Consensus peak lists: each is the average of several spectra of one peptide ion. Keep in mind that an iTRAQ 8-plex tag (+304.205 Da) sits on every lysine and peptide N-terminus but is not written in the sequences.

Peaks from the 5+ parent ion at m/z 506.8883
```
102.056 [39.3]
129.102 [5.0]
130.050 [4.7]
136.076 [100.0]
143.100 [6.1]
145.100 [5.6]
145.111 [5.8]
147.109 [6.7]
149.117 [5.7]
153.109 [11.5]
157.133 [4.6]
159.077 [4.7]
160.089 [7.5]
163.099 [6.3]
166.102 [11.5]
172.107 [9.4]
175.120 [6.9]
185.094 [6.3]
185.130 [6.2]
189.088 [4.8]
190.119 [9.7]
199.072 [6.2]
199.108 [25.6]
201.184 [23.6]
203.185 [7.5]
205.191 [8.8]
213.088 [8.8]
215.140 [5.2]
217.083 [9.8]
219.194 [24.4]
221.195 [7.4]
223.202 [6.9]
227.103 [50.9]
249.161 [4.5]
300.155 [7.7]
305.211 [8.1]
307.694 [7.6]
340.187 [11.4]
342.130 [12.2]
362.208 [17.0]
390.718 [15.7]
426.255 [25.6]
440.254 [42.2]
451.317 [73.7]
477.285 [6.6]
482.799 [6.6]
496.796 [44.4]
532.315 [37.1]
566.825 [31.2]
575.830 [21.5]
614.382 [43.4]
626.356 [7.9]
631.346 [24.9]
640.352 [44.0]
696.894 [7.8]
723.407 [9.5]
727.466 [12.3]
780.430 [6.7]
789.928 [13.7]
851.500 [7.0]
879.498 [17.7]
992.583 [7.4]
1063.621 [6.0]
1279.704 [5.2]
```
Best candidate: RFDGVLASELADPQLYK (confidence 99%)
Bond coverage: 12 of 16; From protein: Methionine--tRNA ligase (metG, P00959); Species: Escherichia coli; Order taken from the database: R1-D3, A11-D12, P13-Q14
Assigned peaks: y1 at 451.317, y2 at 614.382, y2++ at 307.694, y3 at 727.466, b3 at 723.407, b3++ at 362.208, b4 at 780.430, b4++ at 390.718, b5 at 879.498, b5++ at 440.254, b6 at 992.583, b6++ at 496.796, b7 at 1063.621, b7++ at 532.315, b8++ at 575.830, b9 at 1279.704, b9++ at 640.352, b10++ at 696.894, b12++ at 789.928, b8-H2O++ at 566.825, b9-H2O++ at 631.346, a5 at 851.500, LA-CO internal at 157.133, AS internal at 159.077, DP-CO internal at 185.094, LA internal at 185.130, SE-CO internal at 189.088, SE-H2O internal at 199.072, DP internal at 213.088, SE internal at 217.083, LAD internal at 300.155, Imm-E at 102.056, Imm-Y at 136.076, tag ion at 305.211

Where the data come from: The sample was prepared from Escherichia coli. Peptide fragmentation: HCD.